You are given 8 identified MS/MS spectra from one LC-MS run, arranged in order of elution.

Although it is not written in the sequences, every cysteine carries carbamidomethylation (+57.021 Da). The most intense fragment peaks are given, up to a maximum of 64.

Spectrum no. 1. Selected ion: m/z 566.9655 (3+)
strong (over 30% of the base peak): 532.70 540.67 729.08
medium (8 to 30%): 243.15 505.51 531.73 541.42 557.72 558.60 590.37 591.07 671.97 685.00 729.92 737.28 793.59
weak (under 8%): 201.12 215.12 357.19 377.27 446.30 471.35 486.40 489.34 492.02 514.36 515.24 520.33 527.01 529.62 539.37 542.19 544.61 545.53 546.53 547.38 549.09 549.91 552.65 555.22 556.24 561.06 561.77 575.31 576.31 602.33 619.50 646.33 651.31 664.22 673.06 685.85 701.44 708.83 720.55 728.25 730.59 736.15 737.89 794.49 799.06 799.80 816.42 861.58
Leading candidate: LENYVAPSLTHAQQK, 90%
Observed mass: 1697.875 Da
Annotated peaks: b2 = 243.15; b3 = 357.19; y9++ = 505.51; b4 = 520.33; y10++ = 540.67; y11++ = 590.37; b5 = 619.50; y12++ = 671.97; y13++ = 729.08; y14++ = 793.59

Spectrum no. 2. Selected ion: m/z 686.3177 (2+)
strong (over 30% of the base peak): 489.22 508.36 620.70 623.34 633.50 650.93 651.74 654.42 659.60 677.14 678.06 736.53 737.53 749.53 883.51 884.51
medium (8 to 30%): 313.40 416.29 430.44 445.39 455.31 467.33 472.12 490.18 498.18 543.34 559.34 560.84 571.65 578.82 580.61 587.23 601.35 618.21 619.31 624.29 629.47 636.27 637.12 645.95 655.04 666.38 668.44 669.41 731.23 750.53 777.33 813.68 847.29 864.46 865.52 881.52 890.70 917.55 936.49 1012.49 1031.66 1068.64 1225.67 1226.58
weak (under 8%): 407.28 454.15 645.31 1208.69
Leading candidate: MGDGQFIDTM(+15.99)IK, 99%
Observed mass: 1370.621 Da
Annotated peaks: y3 = 407.28; b5-NH3 = 472.12; b5 = 489.22; y4 = 508.36; b6-H2O = 618.21; y5 = 623.34; y5 M+1 = 624.29; b6 = 636.27; b6 M+1 = 637.12; prec-H2O++ = 677.14; y6 = 736.53; y6 M+1 = 737.53; b7 = 749.53; b7 M+1 = 750.53; b8 = 864.46; y7 = 883.51; y7 M+1 = 884.51; y9 = 1068.64; b11-NH3 = 1208.69; b11 = 1225.67

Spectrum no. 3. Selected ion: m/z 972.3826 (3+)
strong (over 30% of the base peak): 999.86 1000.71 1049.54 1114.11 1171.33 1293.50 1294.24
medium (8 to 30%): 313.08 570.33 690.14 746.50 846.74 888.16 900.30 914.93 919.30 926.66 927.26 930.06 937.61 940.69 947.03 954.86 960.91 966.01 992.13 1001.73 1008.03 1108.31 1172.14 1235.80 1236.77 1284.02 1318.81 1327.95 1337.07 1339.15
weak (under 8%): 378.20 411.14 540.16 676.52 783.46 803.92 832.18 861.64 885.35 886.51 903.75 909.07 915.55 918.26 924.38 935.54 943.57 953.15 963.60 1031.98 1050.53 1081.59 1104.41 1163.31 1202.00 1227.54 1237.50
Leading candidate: GDASDEDEVFEDDEELDEEQKNDDK, 90%
Observed mass: 2914.126 Da
Annotated peaks: b4-H2O = 313.08; b7 = 690.14; y12++ = 746.50; y13++ = 803.92; y14++ = 861.64; b9-H2O = 900.30; b9 = 918.26; b17-H2O++ = 947.03; y16++ = 999.86; y19++ = 1171.33; y20++ = 1235.80; y21-H2O++ = 1284.02; y21++ = 1293.50

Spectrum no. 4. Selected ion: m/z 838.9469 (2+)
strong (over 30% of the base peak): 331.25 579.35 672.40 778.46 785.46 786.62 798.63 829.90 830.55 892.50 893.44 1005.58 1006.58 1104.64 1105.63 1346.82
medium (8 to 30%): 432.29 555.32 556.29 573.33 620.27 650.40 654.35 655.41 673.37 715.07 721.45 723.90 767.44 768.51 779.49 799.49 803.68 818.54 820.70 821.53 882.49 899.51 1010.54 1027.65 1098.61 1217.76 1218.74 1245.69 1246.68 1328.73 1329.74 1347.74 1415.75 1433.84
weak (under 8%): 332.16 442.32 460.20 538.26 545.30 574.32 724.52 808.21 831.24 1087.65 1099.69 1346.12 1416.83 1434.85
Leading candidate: TETQIVINGAAFTSPK, 99%
Observed mass: 1675.879 Da
Annotated peaks: y3 = 331.25; b3 = 332.16; y4 = 432.29; b4-H2O = 442.32; b4 = 460.20; a5 = 545.30; b5-H2O = 555.32; b5 = 573.33; b5 M+1 = 574.32; y5 = 579.35; y6 = 650.40; b6-H2O = 654.35; b6 = 672.40; b6 M+1 = 673.37; y14-H2O++ = 715.07; y7 = 721.45; y14++ = 723.90; b7-H2O = 767.44; y8 = 778.46; y8 M+1 = 779.49; b7 = 785.46; prec-H2O++ = 829.90; b8-NH3 = 882.49; y9 = 892.50; y9 M+1 = 893.44; b8 = 899.51; y10 = 1005.58; y10 M+1 = 1006.58; b10-NH3 = 1010.54; b10 = 1027.65; y11-NH3 = 1087.65; b11 = 1098.61; b11 M+1 = 1099.69; y11 = 1104.64; y11 M+1 = 1105.63; y12 = 1217.76; y12 M+1 = 1218.74; b12 = 1245.69; b12 M+1 = 1246.68; b13-H2O or y13-NH3 = 1328.73; b13-NH3 = 1329.74; b13 = 1346.82; b13 M+1 = 1347.74; b14-H2O = 1415.75; b14 = 1433.84; b14 M+1 = 1434.85

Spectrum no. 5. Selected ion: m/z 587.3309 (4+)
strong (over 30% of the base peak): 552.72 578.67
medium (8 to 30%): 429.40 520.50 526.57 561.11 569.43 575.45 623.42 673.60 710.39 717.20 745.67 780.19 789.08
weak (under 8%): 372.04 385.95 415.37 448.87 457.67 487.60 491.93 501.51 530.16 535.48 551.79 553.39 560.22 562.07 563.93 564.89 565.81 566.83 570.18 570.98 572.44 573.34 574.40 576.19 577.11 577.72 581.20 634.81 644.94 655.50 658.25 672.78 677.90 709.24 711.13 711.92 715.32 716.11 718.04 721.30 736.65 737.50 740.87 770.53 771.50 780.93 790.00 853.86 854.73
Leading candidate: GQKLPVFSGSGLPHAQLAAQIAR, 99%
Observed mass: 2345.294 Da
Annotated peaks: b8++ = 429.40; y16+++ = 526.57; y17+++ = 575.45; b6 = 623.42; y13++ = 673.60; y14++ = 717.20; y15++ = 745.67; b7 = 770.53; b7 M+1 = 771.50; y16++ = 789.08

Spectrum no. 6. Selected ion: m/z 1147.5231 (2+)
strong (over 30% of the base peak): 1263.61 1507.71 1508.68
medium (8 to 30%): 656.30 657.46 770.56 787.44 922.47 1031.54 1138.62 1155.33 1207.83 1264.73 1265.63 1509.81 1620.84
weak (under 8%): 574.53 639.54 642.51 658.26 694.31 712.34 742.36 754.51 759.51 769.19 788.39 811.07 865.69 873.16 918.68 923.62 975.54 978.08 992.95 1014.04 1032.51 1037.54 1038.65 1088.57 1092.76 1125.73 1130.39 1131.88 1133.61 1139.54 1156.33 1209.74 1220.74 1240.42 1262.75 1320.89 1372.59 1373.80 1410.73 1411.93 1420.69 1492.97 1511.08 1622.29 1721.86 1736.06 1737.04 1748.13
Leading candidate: QLMGEDIPFPEDGYQGNDIR, 90%
Observed mass: 2293.032 Da
Annotated peaks: b6-H2O = 656.30; b6-NH3 = 657.46; y13++ = 754.51; a7 = 759.51; b7-NH3 = 770.56; b7 = 787.44; b7 M+1 = 788.39; y14++ = 811.07; y8 = 922.47; y8 M+1 = 923.62; b9 = 1031.54; b9 M+1 = 1032.51; y9 = 1037.54; prec-H2O++ = 1138.62; y11 = 1263.61; y11 M+1 = 1264.73; b12 = 1372.59; y12 = 1410.73; y12 M+1 = 1411.93; y13 = 1507.71; y13 M+1 = 1508.68; y14 = 1620.84

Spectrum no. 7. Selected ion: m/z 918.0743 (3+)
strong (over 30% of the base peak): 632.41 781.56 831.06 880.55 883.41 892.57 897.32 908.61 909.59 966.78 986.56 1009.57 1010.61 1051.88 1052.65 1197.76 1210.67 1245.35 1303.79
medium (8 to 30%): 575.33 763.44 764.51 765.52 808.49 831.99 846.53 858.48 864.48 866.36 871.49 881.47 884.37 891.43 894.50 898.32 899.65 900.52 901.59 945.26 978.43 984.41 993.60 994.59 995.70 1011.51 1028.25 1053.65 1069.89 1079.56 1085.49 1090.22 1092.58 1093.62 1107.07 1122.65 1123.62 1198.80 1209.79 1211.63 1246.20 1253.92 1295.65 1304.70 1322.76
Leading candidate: TLTTCGYCGAGCQMVVETMGDTIVK, 90%
Observed mass: 2751.201 Da
Annotated peaks: y5 = 575.33; y6 = 632.41; y7 = 763.44; b14++ = 781.56; b15++ = 831.06; y8-H2O = 846.53; y8 = 864.48; b16-H2O++ = 871.49; b16++ = 880.55; b17++ = 945.26; y18++ = 978.43; y9 = 993.60; y9 M+1 = 994.59; b18++ = 995.70; b10 = 1085.49; y10 = 1092.58; y10 M+1 = 1093.62; b22++ = 1197.76; b24++ = 1303.79; y12 = 1322.76

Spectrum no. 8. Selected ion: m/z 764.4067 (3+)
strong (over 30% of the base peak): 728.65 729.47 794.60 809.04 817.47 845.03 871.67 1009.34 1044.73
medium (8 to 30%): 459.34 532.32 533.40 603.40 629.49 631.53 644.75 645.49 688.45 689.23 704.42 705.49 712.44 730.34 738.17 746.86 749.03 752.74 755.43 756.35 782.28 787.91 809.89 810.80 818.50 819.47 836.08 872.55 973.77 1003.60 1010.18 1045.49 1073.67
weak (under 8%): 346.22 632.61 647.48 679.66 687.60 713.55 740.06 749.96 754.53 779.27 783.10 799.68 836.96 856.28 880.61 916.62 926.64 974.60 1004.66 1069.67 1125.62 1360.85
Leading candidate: VPAYLAIPDAGGYSVLTAWAAGK, 90%
Observed mass: 2290.198 Da
Annotated peaks: y4 = 346.22; y5 = 532.32; y5 M+1 = 533.40; y6 = 603.40; b13++ = 644.75; b14++ = 688.45; y7 = 704.42; y7 M+1 = 705.49; b7 or b15-H2O++ = 728.65; b15++ = 738.17; y16++ = 782.28; b16++ = 794.60; y8 = 817.47; y8 M+1 = 818.50; b17-H2O++ = 836.08; b17++ = 845.03; b18-H2O++ = 871.67; b18++ = 880.61; y9 = 916.62; b19++ = 973.77; y10 = 1003.60; y10 M+1 = 1004.66; b20++ = 1009.34; b21++ = 1044.73; b12 = 1125.62

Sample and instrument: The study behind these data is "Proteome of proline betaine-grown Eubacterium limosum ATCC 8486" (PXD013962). This one is from Eubacterium limosum. Experimental condition: strain: ATCC 8486; material: cells; medium: defined medium with 50 mM proline betaine; treatment: growth substrate proline betaine. The protease here was trypsin. Instrument = Orbitrap Fusion. Fragment masses are of low resolution, good to about 0.5 m/z.